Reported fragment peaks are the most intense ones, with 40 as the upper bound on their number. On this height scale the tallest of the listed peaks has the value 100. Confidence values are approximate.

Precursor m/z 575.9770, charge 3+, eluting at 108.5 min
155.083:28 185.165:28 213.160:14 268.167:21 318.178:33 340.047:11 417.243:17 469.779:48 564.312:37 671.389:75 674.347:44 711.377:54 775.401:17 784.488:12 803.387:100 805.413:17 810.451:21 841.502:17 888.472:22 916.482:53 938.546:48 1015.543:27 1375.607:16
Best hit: TRTTVDELVFFVNGK
Confidence in the match: confident
Calculated mass: 1724.9097 Da | Share of listed intensity explained: 59% | Bonds covered: 7 of 14 | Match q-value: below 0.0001 | Protein match: Xanthine dehydrogenase/oxidase (Xdh, Q00519) | Neutral mass: 1724.909 Da | Order not shown by the fragments: T1-D6, N13-K15
Annotation: 318.178 (y3) | 417.243 (y4) | 564.312 (y5) | 711.377 (y6) | 810.451 (y7) | 674.347 (b6) | 803.387 (b7) | 916.482 (b8) | 1015.543 (b9) | 888.472 (a8) | 185.165 (int(LV-28)) | 213.160 (int(LV))

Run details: Organism(s): Mus musculus. The digest was prepared with trypsin. Precursors were fragmented using HCD; instrument: Orbitrap Exploris 480.